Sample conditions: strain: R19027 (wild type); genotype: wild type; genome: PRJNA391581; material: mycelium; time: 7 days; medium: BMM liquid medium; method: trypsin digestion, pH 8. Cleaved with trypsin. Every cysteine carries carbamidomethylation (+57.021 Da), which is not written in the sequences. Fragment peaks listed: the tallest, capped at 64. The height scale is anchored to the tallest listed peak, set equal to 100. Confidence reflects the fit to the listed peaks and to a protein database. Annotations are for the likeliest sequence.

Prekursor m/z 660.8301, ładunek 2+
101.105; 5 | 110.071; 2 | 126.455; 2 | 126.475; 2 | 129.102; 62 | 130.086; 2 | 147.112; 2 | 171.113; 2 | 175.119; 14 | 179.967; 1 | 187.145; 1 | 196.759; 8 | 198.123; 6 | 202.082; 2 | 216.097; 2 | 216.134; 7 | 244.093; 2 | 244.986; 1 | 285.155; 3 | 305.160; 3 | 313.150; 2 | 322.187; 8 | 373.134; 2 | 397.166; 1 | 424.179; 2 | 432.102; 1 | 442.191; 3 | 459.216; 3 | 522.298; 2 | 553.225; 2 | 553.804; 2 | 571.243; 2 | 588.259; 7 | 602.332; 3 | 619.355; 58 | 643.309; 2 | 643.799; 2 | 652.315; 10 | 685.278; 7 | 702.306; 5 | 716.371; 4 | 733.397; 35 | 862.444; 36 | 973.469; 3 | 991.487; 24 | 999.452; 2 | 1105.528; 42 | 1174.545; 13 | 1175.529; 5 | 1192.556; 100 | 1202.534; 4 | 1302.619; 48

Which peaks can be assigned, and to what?
175.12 y1+ +R | 322.19 y2+ +F | 522.30 y4+ +SI | 619.36 y5+ +P | 733.40 y6+ +N | 862.44 y7+ +E | 991.49 y8+ +E | 1105.53 y9+ +N | 1192.56 y10+ +S | 216.13 b2+ +KS | 459.22 b4+ +NE | 588.26 b5+ +E | 702.31 b6+ +N | 305.16 y2-NH3+ | 602.33 y5-NH3+ | 716.37 y6-NH3+ | 973.47 y8-H2O+ | 1174.55 y10-H2O+ | 1175.53 y10-NH3+ | 198.12 b2-H2O+ | 313.15 b3-NH3+ | 442.19 b4-NH3+ | 571.24 b5-NH3+ | 685.28 b6-NH3+ | 652.32 parent-NH3++ | 202.08 SN internal | 216.10 NE-CO internal | 244.09 NE internal | 373.13 NEE internal

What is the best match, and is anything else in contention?
  KSNEENPSIFR 99%

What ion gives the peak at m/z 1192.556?
At m/z 1192.556 the ion is y10+, which denotes the last 10 residues (SNEENPSIFR), charge 1+.

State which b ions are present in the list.
b2, b4, b5 and b6.

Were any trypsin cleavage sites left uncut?
Yes, 1: after K1.